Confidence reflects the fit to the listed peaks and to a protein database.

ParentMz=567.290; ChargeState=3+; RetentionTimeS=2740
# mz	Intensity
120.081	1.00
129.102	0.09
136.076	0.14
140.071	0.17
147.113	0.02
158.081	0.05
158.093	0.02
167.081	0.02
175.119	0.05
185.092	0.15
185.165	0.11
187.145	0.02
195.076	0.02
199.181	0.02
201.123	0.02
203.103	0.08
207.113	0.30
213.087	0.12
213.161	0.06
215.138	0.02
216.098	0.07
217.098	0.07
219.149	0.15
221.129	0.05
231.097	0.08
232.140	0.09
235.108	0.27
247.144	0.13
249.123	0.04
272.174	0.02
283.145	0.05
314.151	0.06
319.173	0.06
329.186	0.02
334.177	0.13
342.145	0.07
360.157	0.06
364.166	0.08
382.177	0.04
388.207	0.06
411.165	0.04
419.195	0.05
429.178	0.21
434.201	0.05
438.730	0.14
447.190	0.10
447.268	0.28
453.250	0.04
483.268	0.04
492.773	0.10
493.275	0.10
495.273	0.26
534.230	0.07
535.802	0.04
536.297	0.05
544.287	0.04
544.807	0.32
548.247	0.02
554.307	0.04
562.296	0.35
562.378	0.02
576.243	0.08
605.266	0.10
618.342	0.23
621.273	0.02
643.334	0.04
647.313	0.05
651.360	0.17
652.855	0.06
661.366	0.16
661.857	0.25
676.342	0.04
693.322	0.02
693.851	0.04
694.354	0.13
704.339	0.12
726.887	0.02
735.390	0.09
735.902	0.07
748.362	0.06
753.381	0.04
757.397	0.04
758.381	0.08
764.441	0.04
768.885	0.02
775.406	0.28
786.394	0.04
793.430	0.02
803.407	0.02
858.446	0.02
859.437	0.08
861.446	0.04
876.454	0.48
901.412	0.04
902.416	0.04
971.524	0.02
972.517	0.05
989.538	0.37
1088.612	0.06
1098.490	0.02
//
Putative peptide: ETFSFVLTNVDGSRK
Confidence in the match: very likely
Mods: none | Molecular formula: C75H118N20O25 | Calculated monoisotopic mass: 1698.8577 Da | Observed mass: 1698.848 Da
What each peak is: Imm-F = 120.081, y1-18 = 129.102, y1 = 147.113, int. VL-28 = 185.165, int. LT-28 = 187.145, a2 = 203.103, int. FS-28 = 207.113, b2-18 = 213.087, int. VL = 213.161, int. LT = 215.138, int. TN = 216.098, int. FS-18 = 217.098, int. FV-28 = 219.149, int. TF-28 = 221.129, b2 = 231.097, int. FS = 235.108, int. FV = 247.144, int. TF = 249.123, int. SFV = 334.177, b3-18 = 360.157, int. FSF-18 = 364.166, int. FSF = 382.177, y7(2+) = 388.207, y8(2+) = 438.730, b4-18 = 447.190, y4 = 447.268, y9(2+) = 495.273, y10-18(2+) = 535.802, y10-17(2+) = 536.297, y5-18 = 544.287, y10(2+) = 544.807, y5 = 562.296, y11(2+) = 618.342, y12-18(2+) = 652.855, y6 = 661.366, y12(2+) = 661.857, b6-18 = 693.322, y13(2+) = 735.390, y7-18 = 757.397, y7-17 = 758.381, y7 = 775.406, y8-18 = 858.446, y8 = 876.454, y9-18 = 971.524, y9-17 = 972.517, y9 = 989.538, y10 = 1088.612

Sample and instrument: Taxonomy: Homo sapiens. The enzyme used for digestion was trypsin. Fragmentation technique: HCD.